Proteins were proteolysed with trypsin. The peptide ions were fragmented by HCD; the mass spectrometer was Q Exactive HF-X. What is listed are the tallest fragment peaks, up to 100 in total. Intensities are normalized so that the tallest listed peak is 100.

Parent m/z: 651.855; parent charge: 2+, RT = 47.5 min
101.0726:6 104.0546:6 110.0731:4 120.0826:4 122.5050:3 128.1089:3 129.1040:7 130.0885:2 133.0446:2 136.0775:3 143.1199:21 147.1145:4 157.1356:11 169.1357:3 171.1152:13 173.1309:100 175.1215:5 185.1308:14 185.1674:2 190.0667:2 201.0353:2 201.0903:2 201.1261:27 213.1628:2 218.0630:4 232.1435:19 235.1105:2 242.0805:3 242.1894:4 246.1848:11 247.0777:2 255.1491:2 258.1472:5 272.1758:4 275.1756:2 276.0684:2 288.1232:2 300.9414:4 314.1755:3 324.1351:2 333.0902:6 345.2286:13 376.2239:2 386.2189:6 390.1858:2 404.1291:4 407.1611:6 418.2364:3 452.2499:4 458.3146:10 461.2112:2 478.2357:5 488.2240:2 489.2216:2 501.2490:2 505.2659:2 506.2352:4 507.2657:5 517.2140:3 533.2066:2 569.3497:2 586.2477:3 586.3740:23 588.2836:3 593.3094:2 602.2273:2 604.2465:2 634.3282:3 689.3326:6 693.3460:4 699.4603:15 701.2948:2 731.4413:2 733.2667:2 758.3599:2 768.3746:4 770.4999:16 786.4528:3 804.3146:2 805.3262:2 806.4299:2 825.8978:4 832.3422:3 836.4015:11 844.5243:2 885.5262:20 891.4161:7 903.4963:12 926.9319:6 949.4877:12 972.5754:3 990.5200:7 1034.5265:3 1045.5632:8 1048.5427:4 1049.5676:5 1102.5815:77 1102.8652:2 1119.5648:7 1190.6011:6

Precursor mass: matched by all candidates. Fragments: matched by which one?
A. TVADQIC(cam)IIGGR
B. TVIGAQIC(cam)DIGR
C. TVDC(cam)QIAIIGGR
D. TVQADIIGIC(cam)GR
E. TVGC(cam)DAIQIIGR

Choose E, TVGC(cam)DAIQIIGR. How many b and y ions does each candidate match? 4 for A, 5 for B, 7 for C, 4 for D and 14 for E.

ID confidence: 0.99
Peaks accounted for:
175.12	y1
232.14	y2
345.23	y3
458.31	y4
586.37	y5
699.46	y6
770.50	y7
885.53	y8
1045.56	y9
1102.58	y10
201.13	b2
258.15	b3
533.21	b5
604.25	b6
569.35	y5-NH3
173.13	a2
143.12	internal IG-CO
171.12	internal IG
190.07	internal GC(cam)-CO
218.06	internal GC(cam)
276.07	internal C(cam)D
333.09	internal GC(cam)D
404.13	internal GC(cam)DA
101.07	imm(Q)
133.04	imm(C(cam))
Further peaks fit a co-eluting peptide: IAESPLWMQTK/2 at m/z 652.35, with y1 147.11, b2 185.13, b3 314.18, y3 376.22, y4 507.27, y5 693.35, y6 806.43, y8 990.52, y9 1119.56, y10 1190.60